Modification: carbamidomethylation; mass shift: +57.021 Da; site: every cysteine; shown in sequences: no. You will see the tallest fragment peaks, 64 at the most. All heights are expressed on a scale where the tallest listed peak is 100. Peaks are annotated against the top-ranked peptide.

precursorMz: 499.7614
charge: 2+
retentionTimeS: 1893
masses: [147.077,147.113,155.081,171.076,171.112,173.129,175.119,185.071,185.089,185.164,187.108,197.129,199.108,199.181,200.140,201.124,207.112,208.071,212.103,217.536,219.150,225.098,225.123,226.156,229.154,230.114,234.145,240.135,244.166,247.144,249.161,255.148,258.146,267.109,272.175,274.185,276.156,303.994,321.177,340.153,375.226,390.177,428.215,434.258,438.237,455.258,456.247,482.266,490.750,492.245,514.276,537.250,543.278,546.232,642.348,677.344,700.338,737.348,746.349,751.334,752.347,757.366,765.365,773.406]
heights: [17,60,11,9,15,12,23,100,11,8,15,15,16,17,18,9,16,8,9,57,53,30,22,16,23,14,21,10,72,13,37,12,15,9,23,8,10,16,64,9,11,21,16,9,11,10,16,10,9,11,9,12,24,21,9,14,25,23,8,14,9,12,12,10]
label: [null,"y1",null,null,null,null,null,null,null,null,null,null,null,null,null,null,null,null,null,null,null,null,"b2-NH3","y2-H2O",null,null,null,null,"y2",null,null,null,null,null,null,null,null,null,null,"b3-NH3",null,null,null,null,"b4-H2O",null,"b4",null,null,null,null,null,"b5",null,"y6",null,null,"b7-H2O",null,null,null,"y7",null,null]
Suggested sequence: QLDVSPDPK - 0.99
Modifications: none; Formula: C43H71N11O16; Calculated mass: 997.5080 Da; Precursor error: +0.2 ppm; Matched intensity: 22%; Bond coverage: 6 of 8; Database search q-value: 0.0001; Protein match: Collagen alpha-3(VI) chain (COL6A3, E1BB91); Protein's organism: Bos taurus; Stretches of unproven order: Q1-L2, P6-D7

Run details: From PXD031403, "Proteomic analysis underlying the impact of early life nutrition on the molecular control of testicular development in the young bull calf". Organism of origin: Bos taurus. Sample details: material: testes parenchyma. The proteins had been digested by trypsin. Spectra were recorded on Q Exactive using HCD fragmentation.